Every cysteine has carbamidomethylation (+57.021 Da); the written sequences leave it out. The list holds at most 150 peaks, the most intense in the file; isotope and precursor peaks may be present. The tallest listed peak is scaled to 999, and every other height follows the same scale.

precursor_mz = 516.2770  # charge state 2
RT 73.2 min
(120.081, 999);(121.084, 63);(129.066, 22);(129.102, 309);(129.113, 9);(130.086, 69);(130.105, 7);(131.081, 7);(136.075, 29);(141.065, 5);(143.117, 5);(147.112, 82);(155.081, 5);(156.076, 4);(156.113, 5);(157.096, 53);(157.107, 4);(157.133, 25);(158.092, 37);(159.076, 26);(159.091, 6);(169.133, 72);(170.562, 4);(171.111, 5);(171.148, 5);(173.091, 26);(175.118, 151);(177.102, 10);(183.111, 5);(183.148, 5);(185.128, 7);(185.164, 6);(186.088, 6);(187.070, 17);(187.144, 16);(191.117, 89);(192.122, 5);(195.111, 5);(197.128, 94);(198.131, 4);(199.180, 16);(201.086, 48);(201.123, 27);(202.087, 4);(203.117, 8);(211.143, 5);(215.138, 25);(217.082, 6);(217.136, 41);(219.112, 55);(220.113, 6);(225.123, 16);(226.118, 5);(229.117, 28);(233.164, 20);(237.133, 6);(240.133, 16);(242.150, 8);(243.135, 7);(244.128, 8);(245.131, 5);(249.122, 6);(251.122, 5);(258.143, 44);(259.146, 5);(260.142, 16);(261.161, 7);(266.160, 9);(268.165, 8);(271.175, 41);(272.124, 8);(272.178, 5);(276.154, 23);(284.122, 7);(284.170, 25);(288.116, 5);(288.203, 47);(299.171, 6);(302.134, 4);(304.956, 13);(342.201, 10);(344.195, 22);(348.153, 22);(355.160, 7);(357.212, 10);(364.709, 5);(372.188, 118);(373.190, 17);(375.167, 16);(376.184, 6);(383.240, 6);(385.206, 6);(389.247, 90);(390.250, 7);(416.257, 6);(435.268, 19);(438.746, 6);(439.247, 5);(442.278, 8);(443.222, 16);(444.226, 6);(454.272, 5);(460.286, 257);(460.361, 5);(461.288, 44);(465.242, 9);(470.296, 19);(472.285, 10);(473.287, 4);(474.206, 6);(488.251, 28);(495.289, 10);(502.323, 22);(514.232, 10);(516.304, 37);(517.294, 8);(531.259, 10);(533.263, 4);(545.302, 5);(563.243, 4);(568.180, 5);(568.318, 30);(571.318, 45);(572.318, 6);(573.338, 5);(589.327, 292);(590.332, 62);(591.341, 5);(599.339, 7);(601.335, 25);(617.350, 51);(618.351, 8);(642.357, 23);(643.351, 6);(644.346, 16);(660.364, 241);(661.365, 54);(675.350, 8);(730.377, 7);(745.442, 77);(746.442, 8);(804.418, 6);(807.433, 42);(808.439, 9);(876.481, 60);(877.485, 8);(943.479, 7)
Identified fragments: 175.118 is y1 +R; 288.203 is y2 +L; 389.247 is y3 +T; 460.286 is y4 +A; 589.327 is y5 +E; 660.364 is y6 +A; 807.433 is y7 +F; 225.123 is b2 +(-17.03)-QI; 372.188 is b3 +F; 443.222 is b4 +A; 157.107 is y1-18; 158.092 is y1-17; 271.175 is y2-17; 442.278 is y4-18; 571.318 is y5-18; 642.357 is y6-18; 355.160 is b3-17; 197.128 is a2; 344.195 is a3; 155.081 is int AT-18; 173.091 is int AT; 187.144 is int TL-28; 191.117 is int FA-28; 201.086 is int AE; 215.138 is int TL; 219.112 is int FA; 233.164 is int IF-28; 261.161 is int IF; 272.124 is int AEA; 284.122 is int EAT-18; 302.134 is int EAT; 348.153 is int FAE; 120.081 is imm F; 129.113 is imm R; 121.084 is imm F+i; 192.122 is int FA-28+i; 198.131 is a2+i; 220.113 is int FA+i; 272.178 is y2-17+i; 373.190 is b3+i; 390.250 is y3+i; 444.226 is b4+i; 461.288 is y4+i; 572.318 is y5-18+i; 590.332 is y5+i; 661.365 is y6+i; 808.439 is y7+i
Match: (-17.03)-QIFAEATLR
Confidence: 0.99
Modifications: cyclisation to pyroglutamate on the N-terminus
Theoretical neutral mass: 1030.5447 Da
Precursor mass error: -5.1 ppm
Bond coverage: 7 of 8
Source protein: ATPase family gene 2 protein homolog A (Afg2a, Q3UMC0)
Protein's organism: Mus musculus
Precursor neutral mass: 1030.539 Da
Order taken from the database: Q1-I2

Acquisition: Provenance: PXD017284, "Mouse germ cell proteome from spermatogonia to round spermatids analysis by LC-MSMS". Sampled organism(s): Mus musculus. For digestion, trypsin was used. Fragmentation by HCD; spectra measured on Q Exactive HF.